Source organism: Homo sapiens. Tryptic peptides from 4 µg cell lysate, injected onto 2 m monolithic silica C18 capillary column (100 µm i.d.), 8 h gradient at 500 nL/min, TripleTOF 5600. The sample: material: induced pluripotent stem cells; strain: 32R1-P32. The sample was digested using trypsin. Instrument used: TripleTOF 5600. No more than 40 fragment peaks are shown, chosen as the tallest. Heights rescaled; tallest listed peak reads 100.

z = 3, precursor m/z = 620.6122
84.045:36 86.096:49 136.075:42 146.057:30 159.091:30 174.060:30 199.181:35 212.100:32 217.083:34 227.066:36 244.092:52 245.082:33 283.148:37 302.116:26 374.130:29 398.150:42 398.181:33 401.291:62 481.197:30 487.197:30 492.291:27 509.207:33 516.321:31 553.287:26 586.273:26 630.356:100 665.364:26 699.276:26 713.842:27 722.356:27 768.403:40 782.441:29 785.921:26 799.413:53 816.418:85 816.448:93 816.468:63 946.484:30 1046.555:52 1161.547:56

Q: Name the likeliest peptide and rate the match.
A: (+42.01)-MQDPNADTEWNDILR
ID confidence: firm

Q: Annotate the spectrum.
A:
imm. E-H2O: 84.045
imm. L/I: 86.096
imm. W: 159.091
b(1): 174.060
b(2): 302.116
y(3): 401.291
y(4): 516.321
y(5): 630.356
b(6): 699.276
y(12)-NH3++: 713.842
y(12)++: 722.356
y(6)-NH3: 799.413
y(6): 816.448
y(8): 1046.555
y(9): 1161.547

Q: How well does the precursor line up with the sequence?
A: The theoretical m/z is 620.6125, which gives an error of -0.4 ppm.

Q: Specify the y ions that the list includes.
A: y3, y4, y5, y6, y8, y9 and y12.